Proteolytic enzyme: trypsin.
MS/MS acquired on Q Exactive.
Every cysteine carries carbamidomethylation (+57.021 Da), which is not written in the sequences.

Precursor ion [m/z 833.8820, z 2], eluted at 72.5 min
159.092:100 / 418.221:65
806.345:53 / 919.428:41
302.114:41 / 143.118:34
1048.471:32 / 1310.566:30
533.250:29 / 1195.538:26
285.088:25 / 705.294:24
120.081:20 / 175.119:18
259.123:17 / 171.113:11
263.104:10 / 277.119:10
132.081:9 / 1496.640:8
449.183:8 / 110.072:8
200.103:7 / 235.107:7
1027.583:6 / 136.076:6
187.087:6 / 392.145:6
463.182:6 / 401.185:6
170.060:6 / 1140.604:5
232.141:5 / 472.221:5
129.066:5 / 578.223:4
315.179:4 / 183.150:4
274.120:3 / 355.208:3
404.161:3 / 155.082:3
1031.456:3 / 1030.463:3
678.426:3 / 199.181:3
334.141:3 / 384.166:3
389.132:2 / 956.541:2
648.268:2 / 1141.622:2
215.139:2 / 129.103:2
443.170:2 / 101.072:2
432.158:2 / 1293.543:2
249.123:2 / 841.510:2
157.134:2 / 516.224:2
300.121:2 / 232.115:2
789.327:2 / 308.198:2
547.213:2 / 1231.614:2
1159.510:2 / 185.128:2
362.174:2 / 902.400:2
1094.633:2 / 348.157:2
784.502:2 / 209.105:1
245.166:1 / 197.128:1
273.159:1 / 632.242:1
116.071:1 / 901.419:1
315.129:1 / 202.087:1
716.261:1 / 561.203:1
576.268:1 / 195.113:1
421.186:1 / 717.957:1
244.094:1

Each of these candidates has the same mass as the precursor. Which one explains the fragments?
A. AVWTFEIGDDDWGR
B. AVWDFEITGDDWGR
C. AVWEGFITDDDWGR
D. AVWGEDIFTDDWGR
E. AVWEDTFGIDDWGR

B fits best.

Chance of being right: 99%
Labelled peaks: immonium W 159.09, y3 418.22, y7 806.35, y8 919.43, int(WD) 302.11, a2 143.12, y9 1048.47, y11 1310.57, y4 533.25, y10 1195.54, y6 705.29, immonium F 120.08, y1 175.12, b2 171.11, int(DF) 263.10, int(FE) 277.12, y12 1496.64, int(WDF) 449.18, int(DF-28) 235.11, int(DFE) 392.15, int(VWD) 401.19, y2 232.14, b4 472.22, int(WDFE) 578.22, int(WD-28) 274.12, y9-18 1030.46, int(TGDD) 389.13, int(IT) 215.14, y11-17 1293.54, int(FE-28) 249.12, y4-17 516.22, y8-17 902.40, int(IT-18) 197.13, y8-18 901.42